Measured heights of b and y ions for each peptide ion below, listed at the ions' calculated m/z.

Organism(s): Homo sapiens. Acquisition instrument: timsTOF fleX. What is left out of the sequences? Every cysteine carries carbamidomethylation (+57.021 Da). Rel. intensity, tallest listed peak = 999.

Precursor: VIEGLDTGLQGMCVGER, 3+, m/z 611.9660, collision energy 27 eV
361.183 251 "y3" / 399.224 202 "b4" / 404.676 233 "y7(2+)" / 460.251 287 "y4"
468.705 220 "y8(2+)" / 512.308 188 "b5" / 525.247 278 "y9(2+)" / 604.282 269 "y11(2+)"
620.282 354 "y5" / 627.335 54 "b6" / 661.795 157 "y12(2+)" / 718.337 179 "y13(2+)"
728.383 161 "b7" / 746.848 461 "y14(2+)" / 751.323 314 "y6" / 785.404 350 "b8"
808.344 999 "y7" / 811.369 103 "y15(2+)" / 898.488 237 "b9" / 936.403 287 "y8"
1026.547 40 "b10" / 1049.487 157 "y9" / 1083.568 121 "b11" / 1106.508 255 "y10"
1207.556 305 "y11" / 1214.609 273 "b12" / 1322.583 255 "y12"

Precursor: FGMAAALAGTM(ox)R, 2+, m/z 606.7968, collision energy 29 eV
336.138 531 "b3" / 407.175 621 "b4" / 478.212 567 "b5" / 480.223 432 "y4"
549.249 675 "b6" / 551.261 765 "y5" / 662.333 549 "b7" / 664.345 702 "y6"
735.382 999 "y7" / 806.419 396 "y8" / 877.456 387 "y9" / 891.439 396 "b10"
1008.497 648 "y10" / 1038.475 540 "b11" / 1065.518 585 "y11"

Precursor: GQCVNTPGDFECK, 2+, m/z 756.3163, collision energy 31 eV
346.118 999 "b3" / 559.229 436 "b5" / 583.254 574 "y4" / 660.277 234 "b6"
698.281 478 "y5" / 757.330 617 "b7" / 852.356 468 "y7" / 929.378 510 "b9"
953.403 595 "y8" / 1067.446 393 "y9" / 1076.447 106 "b10" / 1326.545 542 "y11"

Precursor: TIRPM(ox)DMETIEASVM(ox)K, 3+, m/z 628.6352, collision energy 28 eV
294.148 663 "y2" / 365.681 723 "b6(2+)" / 371.240 239 "b3" / 393.217 246 "y3"
397.210 999 "y7(2+)" / 431.202 97 "b7(2+)" / 447.734 634 "y8(2+)" / 480.249 462 "y4"
495.723 716 "b8(2+)" / 546.247 522 "b9(2+)" / 551.286 403 "y5" / 602.789 544 "b10(2+)"
615.328 239 "b5" / 680.328 760 "y6" / 702.828 507 "b12(2+)" / 730.355 336 "b6"
793.412 447 "y7" / 835.383 462 "y14(2+)" / 861.396 320 "b7" / 894.460 365 "y8"
990.438 224 "b8" / 1023.503 753 "y9" / 1091.486 529 "b9" / 1204.570 328 "b10"

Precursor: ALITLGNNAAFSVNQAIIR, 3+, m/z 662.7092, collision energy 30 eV
399.260 585 "b4" / 401.287 427 "y3" / 472.324 865 "y4" / 512.344 536 "b5"
569.366 622 "b6" / 600.383 451 "y5" / 709.381 622 "y13(2+)" / 714.426 682 "y6"
794.434 743 "y15(2+)" / 797.452 110 "b8" / 813.494 999 "y7" / 868.489 110 "b9"
900.526 804 "y8" / 901.500 414 "y17(2+)" / 939.526 743 "b10" / 1047.595 622 "y9"
1118.632 500 "y10"

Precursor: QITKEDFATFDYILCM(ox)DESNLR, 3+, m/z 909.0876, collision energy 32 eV
489.278 588 "y4" / 577.252 999 "y9(2+)" / 618.321 447 "y5" / 633.794 411 "y10(2+)"
648.809 717 "b11(2+)" / 715.326 341 "y11(2+)" / 715.362 423 "b6" / 730.341 670 "b12(2+)"
733.348 529 "y6" / 786.883 118 "b13(2+)" / 843.425 270 "b14(2+)" / 846.374 400 "y13(2+)"
880.383 517 "y7" / 923.440 670 "b15(2+)" / 933.468 670 "b8" / 996.958 599 "b16(2+)"
1040.414 118 "y8" / 1054.471 670 "b17(2+)" / 1153.498 505 "y9" / 1162.509 881 "b19(2+)"
1219.530 646 "b20(2+)" / 1266.582 505 "y10" / 1276.072 400 "b21(2+)"